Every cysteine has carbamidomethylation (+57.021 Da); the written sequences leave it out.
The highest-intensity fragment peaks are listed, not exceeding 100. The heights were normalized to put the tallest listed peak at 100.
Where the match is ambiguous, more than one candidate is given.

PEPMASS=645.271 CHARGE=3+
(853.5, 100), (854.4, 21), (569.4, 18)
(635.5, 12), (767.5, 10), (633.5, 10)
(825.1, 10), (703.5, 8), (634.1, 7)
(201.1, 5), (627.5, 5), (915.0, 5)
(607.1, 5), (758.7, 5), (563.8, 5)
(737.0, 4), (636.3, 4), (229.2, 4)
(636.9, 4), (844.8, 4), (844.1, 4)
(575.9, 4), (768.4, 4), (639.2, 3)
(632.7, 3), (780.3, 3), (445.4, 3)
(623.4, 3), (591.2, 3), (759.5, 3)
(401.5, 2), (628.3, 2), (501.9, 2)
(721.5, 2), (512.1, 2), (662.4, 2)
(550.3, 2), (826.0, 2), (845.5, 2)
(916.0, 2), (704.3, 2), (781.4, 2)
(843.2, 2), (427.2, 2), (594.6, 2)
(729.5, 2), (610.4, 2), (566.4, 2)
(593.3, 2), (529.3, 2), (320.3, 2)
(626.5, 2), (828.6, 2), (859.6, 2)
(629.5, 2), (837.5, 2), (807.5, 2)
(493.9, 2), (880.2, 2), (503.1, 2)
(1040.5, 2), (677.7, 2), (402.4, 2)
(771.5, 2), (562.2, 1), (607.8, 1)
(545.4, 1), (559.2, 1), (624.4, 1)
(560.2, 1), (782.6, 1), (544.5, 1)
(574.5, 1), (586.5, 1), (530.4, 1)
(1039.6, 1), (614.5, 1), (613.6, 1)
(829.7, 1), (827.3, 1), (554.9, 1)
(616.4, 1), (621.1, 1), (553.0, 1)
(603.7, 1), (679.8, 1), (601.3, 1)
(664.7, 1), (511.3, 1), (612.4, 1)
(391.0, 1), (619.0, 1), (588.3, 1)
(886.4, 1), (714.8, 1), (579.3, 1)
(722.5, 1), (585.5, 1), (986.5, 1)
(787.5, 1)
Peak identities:
501.9,y8++
623.4,y10++ +QD
703.5,y11++ +C
767.5,y12++ +Q
825.1,y13++ +D
853.5,y14++ +G
569.4,y14+++
229.2,b2+ +DL
Sequence: DLGDQCQDLSYPDHDR [high, 99%]
Molecular formula: C78H116N24O32S
Cleavages seen: 6 of 15
Measured neutral mass: 1932.791 Da

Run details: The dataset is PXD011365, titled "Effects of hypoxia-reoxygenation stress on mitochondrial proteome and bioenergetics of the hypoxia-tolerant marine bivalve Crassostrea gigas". The biological source of the sample is Magallana gigas. Sample details: material: gill mitochondria; extract: phosphoprotein-enriched mitochondrial proteins. Proteolytic enzyme: trypsin. Expect fragment mass errors of up to 0.5 m/z.